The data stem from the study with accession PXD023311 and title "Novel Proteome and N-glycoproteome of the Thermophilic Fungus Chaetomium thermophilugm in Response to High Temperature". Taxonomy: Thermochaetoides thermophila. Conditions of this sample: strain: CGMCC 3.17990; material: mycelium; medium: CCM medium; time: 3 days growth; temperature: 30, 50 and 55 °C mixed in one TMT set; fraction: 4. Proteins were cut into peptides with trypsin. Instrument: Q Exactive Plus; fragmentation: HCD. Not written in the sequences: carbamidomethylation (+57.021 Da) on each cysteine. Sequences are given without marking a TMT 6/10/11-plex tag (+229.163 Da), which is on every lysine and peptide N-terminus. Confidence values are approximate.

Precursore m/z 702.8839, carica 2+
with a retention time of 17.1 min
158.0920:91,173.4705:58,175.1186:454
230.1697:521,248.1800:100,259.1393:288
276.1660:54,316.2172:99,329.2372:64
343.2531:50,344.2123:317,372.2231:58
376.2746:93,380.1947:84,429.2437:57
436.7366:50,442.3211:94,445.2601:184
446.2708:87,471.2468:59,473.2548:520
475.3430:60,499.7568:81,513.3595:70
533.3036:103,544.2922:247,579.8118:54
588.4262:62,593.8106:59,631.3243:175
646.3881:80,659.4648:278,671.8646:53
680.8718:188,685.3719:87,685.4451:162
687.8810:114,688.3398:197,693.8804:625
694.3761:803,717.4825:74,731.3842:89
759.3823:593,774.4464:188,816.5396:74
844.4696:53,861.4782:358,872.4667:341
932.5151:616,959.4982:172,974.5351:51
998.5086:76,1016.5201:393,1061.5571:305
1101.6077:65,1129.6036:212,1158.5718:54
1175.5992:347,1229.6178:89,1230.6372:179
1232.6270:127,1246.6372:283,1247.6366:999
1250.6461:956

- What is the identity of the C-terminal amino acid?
  Arginine, written R.

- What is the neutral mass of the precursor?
  1403.753 Da, obtained as 2 × (m/z − 1.00728).

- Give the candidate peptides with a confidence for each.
  NEASGALSGLTR, probability 0.99

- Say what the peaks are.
  158.0920 y1-17
175.1186 y1
230.1697 cleaved tag
259.1393 y2-17
276.1660 y2
316.2172 a1
344.2123 b1
372.2231 y3-17
429.2437 y4-17
445.2601 a2
446.2708 y4
473.2548 b2
533.3036 y5
544.2922 b3
631.3243 b4
646.3881 y6
688.3398 b5
693.8804 prec-18^2
694.3761 prec-17^2
731.3842 a6
759.3823 b6
774.4464 y8
844.4696 a7
861.4782 y9
872.4667 b7
932.5151 y10
959.4982 b8
998.5086 b9-18
1016.5201 b9
1061.5571 y11
1101.6077 a10
1129.6036 b10

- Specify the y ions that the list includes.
  y1, y2, y4, y5, y6, y8, y9, y10 and y11.